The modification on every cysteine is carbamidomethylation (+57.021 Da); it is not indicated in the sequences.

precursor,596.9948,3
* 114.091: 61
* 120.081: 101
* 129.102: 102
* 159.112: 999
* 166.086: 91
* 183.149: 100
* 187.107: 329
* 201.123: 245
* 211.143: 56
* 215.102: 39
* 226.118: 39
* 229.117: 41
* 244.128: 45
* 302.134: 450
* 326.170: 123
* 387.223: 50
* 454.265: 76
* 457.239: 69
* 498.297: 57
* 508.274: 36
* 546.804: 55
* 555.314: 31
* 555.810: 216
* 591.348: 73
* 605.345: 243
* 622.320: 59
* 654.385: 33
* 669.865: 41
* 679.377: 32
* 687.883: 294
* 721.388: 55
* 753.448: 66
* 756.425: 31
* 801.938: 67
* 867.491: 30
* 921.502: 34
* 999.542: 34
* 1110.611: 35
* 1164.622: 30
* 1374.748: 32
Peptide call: SVDIPLDKTVVNKDVF
ID confidence: near certain, 99%
Modifications: none; Formula: C81H133N19O26; Share of listed intensity explained: 75%; Neutral mass: 1787.963 Da; Residues whose order the peaks leave open: S1-V2, P5-L6, D7-K8, T9-V10, K13-V15
Fragment ions: 120.081 -> imm F; 159.112 -> a2; 166.086 -> y1; 183.149 -> internal IP-CO; 187.107 -> b2; 201.123 -> internal TV; 211.143 -> internal IP; 215.102 -> internal VD; 229.117 -> internal DI; 244.128 -> internal DK; 302.134 -> b3; 326.170 -> internal DIP; 454.265 -> internal PLDK; 457.239 -> internal VNKD; 508.274 -> y4; 555.314 -> internal PLDKT; 622.320 -> y5; 654.385 -> internal PLDKTV; 687.883 -> y12²⁺; 721.388 -> y6; 801.938 -> y14²⁺; 921.502 -> y8; 1164.622 -> y10; 1374.748 -> y12

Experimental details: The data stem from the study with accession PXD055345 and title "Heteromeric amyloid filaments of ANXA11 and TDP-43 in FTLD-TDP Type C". In terms of species, the sample is from Homo sapiens. Sarkosyl-insoluble filaments, HFIP disassembly, urea, reduction/alkylation, chymotrypsin digestion, STAGE-tip fractionation (5-60% MeCN), nanoLC C18, Q Exactive Plus, DDA top15. The sample: material: prefrontal cortex, sarkosyl-insoluble filament extract; clinical group: FTLD-TDP type C; extract: sarkosyl-insoluble, chymotrypsin digest; fraction: 5. Protease for the digest: chymotrypsin. These are HCD spectra acquired on Q Exactive Plus.